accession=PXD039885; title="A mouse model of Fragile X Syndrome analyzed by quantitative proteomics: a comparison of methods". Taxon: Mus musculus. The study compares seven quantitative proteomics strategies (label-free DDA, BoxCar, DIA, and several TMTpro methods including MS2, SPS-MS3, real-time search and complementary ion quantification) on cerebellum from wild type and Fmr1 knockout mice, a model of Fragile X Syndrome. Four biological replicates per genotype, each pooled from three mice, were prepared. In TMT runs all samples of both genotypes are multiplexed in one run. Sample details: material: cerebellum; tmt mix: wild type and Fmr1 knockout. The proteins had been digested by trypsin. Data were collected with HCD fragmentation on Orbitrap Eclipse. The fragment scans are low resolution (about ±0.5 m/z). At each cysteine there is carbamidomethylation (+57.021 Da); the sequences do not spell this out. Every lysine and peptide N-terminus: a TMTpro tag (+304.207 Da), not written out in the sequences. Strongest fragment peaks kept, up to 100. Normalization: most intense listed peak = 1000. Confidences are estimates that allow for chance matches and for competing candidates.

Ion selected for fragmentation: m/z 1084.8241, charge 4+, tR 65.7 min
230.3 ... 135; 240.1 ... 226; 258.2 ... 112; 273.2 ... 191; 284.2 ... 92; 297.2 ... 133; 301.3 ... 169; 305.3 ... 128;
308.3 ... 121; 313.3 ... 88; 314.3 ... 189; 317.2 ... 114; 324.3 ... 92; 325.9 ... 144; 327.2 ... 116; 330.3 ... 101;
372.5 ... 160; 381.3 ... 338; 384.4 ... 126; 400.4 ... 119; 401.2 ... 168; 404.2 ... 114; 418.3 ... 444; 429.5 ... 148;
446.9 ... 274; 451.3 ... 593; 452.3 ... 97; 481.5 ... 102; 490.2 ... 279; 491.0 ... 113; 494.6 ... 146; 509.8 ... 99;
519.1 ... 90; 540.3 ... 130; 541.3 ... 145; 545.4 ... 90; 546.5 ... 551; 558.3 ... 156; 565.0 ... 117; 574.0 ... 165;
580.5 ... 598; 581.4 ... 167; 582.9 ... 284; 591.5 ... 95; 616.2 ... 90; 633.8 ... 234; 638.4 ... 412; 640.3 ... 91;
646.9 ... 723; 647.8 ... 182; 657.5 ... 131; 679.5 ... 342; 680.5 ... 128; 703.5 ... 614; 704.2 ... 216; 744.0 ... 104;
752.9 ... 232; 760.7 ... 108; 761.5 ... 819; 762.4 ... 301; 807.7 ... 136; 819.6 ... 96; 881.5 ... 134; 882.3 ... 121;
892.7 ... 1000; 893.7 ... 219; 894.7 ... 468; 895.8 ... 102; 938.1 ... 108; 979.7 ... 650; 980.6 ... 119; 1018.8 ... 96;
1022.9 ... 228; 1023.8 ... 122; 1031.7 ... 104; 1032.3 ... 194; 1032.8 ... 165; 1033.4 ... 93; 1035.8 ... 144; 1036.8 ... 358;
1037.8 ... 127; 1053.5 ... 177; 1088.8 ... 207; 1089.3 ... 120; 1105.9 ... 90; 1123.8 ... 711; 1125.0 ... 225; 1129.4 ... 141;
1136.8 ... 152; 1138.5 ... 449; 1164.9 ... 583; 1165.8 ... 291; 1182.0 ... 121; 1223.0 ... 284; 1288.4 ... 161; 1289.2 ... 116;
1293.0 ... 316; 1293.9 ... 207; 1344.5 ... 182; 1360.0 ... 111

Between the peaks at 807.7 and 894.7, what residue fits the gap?
The separation is 87.0, consistent with serine (S) at residue mass 87.0.

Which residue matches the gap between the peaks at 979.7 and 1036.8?
They sit 57.1 apart, and that matches glycine (G) (residue mass 57.0).

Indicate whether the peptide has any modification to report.
None to report.

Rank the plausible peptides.
LQSQMSGQQLVEQSNVVLSTLWESHVTQSQVEK (near certain, 99%)

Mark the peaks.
[(418.3, "b1+"), (451.3, "y1+"), (452.3, "y1+ isotope"), (546.5, "b2+"), (580.5, "y2+"), (581.4, "y2+ isotope"), (679.5, "y3+"), (680.5, "y3+ isotope"), (761.5, "b4+"), (762.4, "b4+ isotope"), (807.7, "y4+"), (892.7, "b5+"), (893.7, "b5+ isotope"), (894.7, "y5+"), (895.8, "y5+ isotope"), (979.7, "b6+"), (980.6, "b6+ isotope"), (1022.9, "y6+ or b16-H2O++"), (1031.7, "b16++"), (1036.8, "b7+"), (1037.8, "b7+ isotope"), (1088.8, "y16++"), (1105.9, "y7-H2O+"), (1123.8, "y7+"), (1125.0, "y7+ isotope"), (1138.5, "y17++"), (1164.9, "b8+"), (1165.8, "b8+ isotope"), (1223.0, "y8+"), (1288.4, "y20++ or b21++"), (1293.0, "b9+"), (1293.9, "b9+ isotope"), (1360.0, "y9+")]

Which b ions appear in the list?
b1, b2, b4, b5, b6, b7, b8, b9 and b16.

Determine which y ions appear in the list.
y1, y2, y3, y4, y5, y7, y8, y9, y16 and y17.